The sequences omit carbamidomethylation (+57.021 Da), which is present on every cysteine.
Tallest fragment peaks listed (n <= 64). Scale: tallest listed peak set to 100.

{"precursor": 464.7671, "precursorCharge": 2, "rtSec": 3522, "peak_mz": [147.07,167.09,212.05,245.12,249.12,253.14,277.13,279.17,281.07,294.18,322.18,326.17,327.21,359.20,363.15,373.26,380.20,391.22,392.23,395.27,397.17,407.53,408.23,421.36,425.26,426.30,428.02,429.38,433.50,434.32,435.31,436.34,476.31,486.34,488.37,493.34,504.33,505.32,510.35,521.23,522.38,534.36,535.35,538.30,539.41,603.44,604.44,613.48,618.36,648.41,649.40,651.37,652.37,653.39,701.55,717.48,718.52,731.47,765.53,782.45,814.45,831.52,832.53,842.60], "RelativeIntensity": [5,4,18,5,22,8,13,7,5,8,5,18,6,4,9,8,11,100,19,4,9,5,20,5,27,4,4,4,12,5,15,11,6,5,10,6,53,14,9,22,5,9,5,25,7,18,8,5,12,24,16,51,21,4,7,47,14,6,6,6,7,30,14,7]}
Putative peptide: PNNVLPFK
Assignment confidence: high, 99%
PTMs: none
Calculated mass: 927.5178 Da
Mass error: +2.0 ppm
Intensity explained: 61%
Cleavages seen: 7 of 7
From protein: P146 adhesin like-protein, p97 paralog (p146, Q5ZZM3)
Residues: 249-256
Neutral mass: 927.520 Da
Specificity: one end was not made by the enzyme
Ions assigned:
- 147.07: y1+ +K
- 294.18: y2+ +F
- 391.22: y3+ +P
- 504.33: y4+ +L
- 603.44: y5+ +V
- 717.48: y6+ +N
- 359.20: y6++
- 831.52: y7+ +N
- 212.05: b2+ +PN
- 326.17: b3+ +N
- 425.26: b4+ +V
- 538.30: b5+ +L
- 782.45: b7+ +PF
- 277.13: y2-NH3+
- 373.26: y3-H2O+
- 486.34: y4-H2O+
- 814.45: y7-NH3+
- 408.23: b4-NH3+
- 521.23: b5-NH3+
- 618.36: b6-NH3+
- 510.35: a5+
- 392.23: y3+ isotope
- 426.30: b4+ isotope
- 505.32: y4+ isotope
- 522.38: b5-NH3+ isotope
- 539.41: b5+ isotope
- 604.44: y5+ isotope
- 718.52: y6+ isotope
- 832.53: y7+ isotope

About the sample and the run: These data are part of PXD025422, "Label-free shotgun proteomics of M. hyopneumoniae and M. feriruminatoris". The study covers Mesomycoplasma hyopneumoniae 232 and Mycoplasma feriruminatoris. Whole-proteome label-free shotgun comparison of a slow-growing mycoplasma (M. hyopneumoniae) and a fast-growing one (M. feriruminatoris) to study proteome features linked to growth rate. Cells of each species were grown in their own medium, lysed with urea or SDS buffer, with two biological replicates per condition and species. Conditions of this sample: strain: 232; material: cells; medium: Hayflick medium without glucose with 0.5% sodium pyruvate; time: 48 h growth. Proteins were digested with trypsin. For these measurements the instrument was LTQ Orbitrap Velos and fragmentation was done by CID. The fragment scans are low resolution (about ±0.5 m/z).